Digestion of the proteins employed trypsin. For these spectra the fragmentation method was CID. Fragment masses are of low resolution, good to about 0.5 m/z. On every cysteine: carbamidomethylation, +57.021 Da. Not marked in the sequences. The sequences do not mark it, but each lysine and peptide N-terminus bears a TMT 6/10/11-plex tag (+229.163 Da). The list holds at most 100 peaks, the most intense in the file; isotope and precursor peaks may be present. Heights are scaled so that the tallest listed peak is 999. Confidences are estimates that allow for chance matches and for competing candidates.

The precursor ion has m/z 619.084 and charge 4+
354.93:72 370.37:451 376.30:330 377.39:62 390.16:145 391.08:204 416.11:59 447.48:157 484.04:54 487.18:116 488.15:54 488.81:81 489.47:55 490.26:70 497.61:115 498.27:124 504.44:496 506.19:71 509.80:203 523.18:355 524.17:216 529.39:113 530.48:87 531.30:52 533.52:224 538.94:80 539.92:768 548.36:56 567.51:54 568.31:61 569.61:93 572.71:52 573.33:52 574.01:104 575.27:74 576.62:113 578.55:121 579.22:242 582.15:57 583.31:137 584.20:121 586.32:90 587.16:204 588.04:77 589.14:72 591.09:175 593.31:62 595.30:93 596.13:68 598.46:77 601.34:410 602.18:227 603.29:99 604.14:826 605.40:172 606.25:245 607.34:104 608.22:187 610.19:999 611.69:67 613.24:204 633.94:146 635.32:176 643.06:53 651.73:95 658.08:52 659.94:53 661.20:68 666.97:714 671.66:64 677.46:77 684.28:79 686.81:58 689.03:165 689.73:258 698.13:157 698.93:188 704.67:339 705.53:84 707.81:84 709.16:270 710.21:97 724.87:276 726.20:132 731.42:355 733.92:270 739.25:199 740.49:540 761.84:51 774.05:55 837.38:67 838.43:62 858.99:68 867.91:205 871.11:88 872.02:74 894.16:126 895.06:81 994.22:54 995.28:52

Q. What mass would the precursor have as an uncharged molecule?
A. 2472.307 Da, i.e. (m/z − 1.00728) × 4.

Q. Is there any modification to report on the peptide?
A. No, none.

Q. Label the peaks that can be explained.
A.
- 370.37: y6++
- 529.39: y4
- 533.52: y10++
- 579.22: b3
- 633.94: y12++
- 704.67: b11++
- 731.42: b12-H2O++
- 733.92: y14++
- 740.49: b12++
- 867.91: b15++

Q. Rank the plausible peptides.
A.
#1 SVYEADLAENSAPGTPILQLR	0.99

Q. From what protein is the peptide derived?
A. Protocadherin 7 (Pcdh7, A0A0A6YY83), residues 311 to 331.

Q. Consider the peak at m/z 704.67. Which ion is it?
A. The ion b11++ accounts for m/z 704.67: the first 11 residues (SVYEADLAENS), charge 2+.

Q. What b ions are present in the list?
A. b3, b11, b12 and b15.

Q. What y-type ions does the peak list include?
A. y4, y6, y10, y12 and y14.